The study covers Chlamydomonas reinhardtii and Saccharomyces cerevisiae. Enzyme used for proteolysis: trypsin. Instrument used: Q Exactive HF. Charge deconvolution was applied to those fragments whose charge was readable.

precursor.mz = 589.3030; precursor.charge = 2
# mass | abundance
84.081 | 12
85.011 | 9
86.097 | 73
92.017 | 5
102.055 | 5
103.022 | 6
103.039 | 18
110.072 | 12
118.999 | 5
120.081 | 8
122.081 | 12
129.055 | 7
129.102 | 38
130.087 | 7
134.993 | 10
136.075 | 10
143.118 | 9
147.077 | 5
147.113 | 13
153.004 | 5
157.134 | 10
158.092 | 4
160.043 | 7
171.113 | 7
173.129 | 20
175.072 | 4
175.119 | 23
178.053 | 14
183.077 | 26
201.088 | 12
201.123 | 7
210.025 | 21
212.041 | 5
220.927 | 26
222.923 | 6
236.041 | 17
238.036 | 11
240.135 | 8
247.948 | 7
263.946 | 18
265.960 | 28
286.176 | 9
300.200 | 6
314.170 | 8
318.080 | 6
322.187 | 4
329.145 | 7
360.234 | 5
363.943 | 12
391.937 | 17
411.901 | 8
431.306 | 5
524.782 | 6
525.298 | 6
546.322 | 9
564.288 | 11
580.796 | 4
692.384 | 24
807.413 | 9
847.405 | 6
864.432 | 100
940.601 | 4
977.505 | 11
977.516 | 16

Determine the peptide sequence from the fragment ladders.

With a charge of 2+, the precursor at m/z 589.3030 amounts to 1176.591 Da as a neutral molecule.

Starting from water plus a proton (19.018), the y series reads from the C-terminus:
y1 175.119: +156.101 = R
y2 322.187: +147.068 = F
y4 564.288: +242.101 = a gap that may be N + Q (this step gives no order)
y5 692.384: +128.096 = K
y6 807.413: +115.029 = D
y7 864.432: +57.019 = G
y8 977.516: +113.084 = L/I
Final y -> MH+: 200.08 = a gap that may be A + E (this step gives no order)

Reading the b ions from the N-terminus, with a proton (1.007) as the start:
b2 201.088: +200.081 = a gap that may be A + E (this step gives no order)
b3 314.170: +113.082 = L/I

What the steps support is [200.081 Da]LGDK[242.101 Da]FR; they leave the rest open. L = Leu or Ile.

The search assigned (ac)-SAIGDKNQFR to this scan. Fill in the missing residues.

200.081: (ac)-SA, 200.080 by calculation
242.101: NQ, 242.102 by calculation
The peptide's calculated mass is 1176.589 Da.

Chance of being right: 0.99
Peaks accounted for: y(7) 864.43, imm L/I 86.10, b(2)-H2O 183.08, y(5) 692.38, y(1) 175.12, y(8) 977.52, b(2) 201.09, imm K-NH3 84.08, y(4) 564.29, y(6) 807.41, internal-IG-CO 143.12, a(3) 286.18, imm F 120.08, b(3) 314.17, internal-IG 171.11, y(9)(2+) 524.78, y(7)-NH3 847.41, a(1) 102.06, y(2) 322.19, y(1)-NH3 158.09